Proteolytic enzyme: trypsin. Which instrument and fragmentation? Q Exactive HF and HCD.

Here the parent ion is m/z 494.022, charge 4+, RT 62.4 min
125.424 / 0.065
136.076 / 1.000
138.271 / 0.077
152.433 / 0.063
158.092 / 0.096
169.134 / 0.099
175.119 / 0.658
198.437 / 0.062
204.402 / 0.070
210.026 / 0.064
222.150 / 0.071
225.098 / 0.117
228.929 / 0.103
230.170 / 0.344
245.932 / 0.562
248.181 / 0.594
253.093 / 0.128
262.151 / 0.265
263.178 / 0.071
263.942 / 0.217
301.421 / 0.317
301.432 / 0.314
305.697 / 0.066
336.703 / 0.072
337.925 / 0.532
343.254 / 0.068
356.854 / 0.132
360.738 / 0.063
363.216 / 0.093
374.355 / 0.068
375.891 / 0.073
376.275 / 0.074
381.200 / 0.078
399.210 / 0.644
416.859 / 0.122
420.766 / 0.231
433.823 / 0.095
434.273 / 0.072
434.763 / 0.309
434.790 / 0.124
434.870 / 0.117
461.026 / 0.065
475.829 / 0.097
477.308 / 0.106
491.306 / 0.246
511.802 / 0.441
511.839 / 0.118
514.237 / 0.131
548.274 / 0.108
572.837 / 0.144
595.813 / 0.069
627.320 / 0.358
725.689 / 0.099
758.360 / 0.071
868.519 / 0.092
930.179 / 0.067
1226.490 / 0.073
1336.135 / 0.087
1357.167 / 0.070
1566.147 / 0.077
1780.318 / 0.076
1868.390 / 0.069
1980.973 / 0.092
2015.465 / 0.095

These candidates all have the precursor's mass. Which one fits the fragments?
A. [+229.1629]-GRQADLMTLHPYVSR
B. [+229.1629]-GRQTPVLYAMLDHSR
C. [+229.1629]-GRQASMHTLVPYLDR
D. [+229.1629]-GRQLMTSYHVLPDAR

B, peptide [+229.1629]-GRQTPVLYAMLDHSR. The matched b and y ions number 3 for A, 12 for B, 2 for C and 2 for D.

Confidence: 0.99
Peak labels:
m/z 136.076: Imm-Y
m/z 158.092: y1-NH3
m/z 175.119: y1
m/z 222.150: b2(2+)
m/z 230.170: cleaved tag
m/z 262.151: y2
m/z 336.703: b4(2+)
m/z 381.200: y3-H2O
m/z 399.210: y3
m/z 434.763: b6(2+)
m/z 491.306: b7(2+)
m/z 514.237: y4
m/z 572.837: b8(2+)
m/z 627.320: y5
m/z 758.360: y6
m/z 868.519: b6